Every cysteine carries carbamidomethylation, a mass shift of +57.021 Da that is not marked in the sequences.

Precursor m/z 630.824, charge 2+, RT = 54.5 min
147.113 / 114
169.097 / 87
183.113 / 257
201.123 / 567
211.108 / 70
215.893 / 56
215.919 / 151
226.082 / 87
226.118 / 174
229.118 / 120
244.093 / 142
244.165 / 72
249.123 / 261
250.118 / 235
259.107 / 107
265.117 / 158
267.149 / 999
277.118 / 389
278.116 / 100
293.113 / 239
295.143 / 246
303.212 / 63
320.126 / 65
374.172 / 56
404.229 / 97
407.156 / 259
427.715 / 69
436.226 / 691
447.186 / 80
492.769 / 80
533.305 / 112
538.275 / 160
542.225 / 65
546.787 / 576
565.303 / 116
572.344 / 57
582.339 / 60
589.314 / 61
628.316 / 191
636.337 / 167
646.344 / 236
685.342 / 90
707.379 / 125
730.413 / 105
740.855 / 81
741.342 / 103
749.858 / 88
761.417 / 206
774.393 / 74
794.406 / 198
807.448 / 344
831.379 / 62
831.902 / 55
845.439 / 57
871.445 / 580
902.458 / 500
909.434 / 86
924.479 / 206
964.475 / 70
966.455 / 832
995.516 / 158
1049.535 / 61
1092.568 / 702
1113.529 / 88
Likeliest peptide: EFLPQGPVAM[Oxidation]R - near certain
Molecular formula: C56H89N15O16S; Share of listed intensity explained: 24%; Bond coverage: 5 of 10; Species: Bos taurus; Measured neutral mass: 1259.633 Da; Stretches of unproven order: E1-F2, P7-R11
What each peak is:
147.113 / 114 (unassigned)
169.097 / 87 (unassigned)
183.113 / 257 (unassigned)
201.123 / 567 (unassigned)
211.108 / 70 (unassigned)
215.893 / 56 (unassigned)
215.919 / 151 (unassigned)
226.082 / 87 (unassigned)
226.118 / 174 (unassigned)
229.118 / 120 (unassigned)
244.093 / 142 (unassigned)
244.165 / 72 (unassigned)
249.123 / 261 (a2)
250.118 / 235 (unassigned)
259.107 / 107 (b2-H2O)
265.117 / 158 (unassigned)
267.149 / 999 (unassigned)
277.118 / 389 (b2)
278.116 / 100 (unassigned)
293.113 / 239 (unassigned)
295.143 / 246 (unassigned)
303.212 / 63 (unassigned)
320.126 / 65 (unassigned)
374.172 / 56 (unassigned)
404.229 / 97 (y8-CH4SO++)
407.156 / 259 (unassigned)
427.715 / 69 (y8-NH3++)
436.226 / 691 (y8++)
447.186 / 80 (unassigned)
492.769 / 80 (y9++)
533.305 / 112 (unassigned)
538.275 / 160 (unassigned)
542.225 / 65 (unassigned)
546.787 / 576 (unassigned)
565.303 / 116 (unassigned)
572.344 / 57 (unassigned)
582.339 / 60 (y6-CH4SO)
589.314 / 61 (y5)
628.316 / 191 (unassigned)
636.337 / 167 (unassigned)
646.344 / 236 (y6)
685.342 / 90 (unassigned)
707.379 / 125 (unassigned)
730.413 / 105 (unassigned)
740.855 / 81 (unassigned)
741.342 / 103 (unassigned)
749.858 / 88 (unassigned)
761.417 / 206 (unassigned)
774.393 / 74 (y7)
794.406 / 198 (unassigned)
807.448 / 344 (y8-CH4SO)
831.379 / 62 (unassigned)
831.902 / 55 (unassigned)
845.439 / 57 (unassigned)
871.445 / 580 (y8)
902.458 / 500 (unassigned)
909.434 / 86 (unassigned)
924.479 / 206 (unassigned)
964.475 / 70 (unassigned)
966.455 / 832 (unassigned)
995.516 / 158 (unassigned)
1049.535 / 61 (unassigned)
1092.568 / 702 (unassigned)
1113.529 / 88 (unassigned)
Likely also present: FFGDSAASM[Oxidation]AIK, charge 2, m/z 630.80; its peaks: y1 147.113, b2 295.143, y5 565.303, y6 636.337, y7 707.379, y8 794.406, y9 909.434, y10 966.455, y11 1113.529

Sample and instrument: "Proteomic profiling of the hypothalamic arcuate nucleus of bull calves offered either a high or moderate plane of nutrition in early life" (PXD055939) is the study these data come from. Taxon: Bos taurus. Digestion of the proteins employed trypsin. Measured on Q Exactive HF (HCD).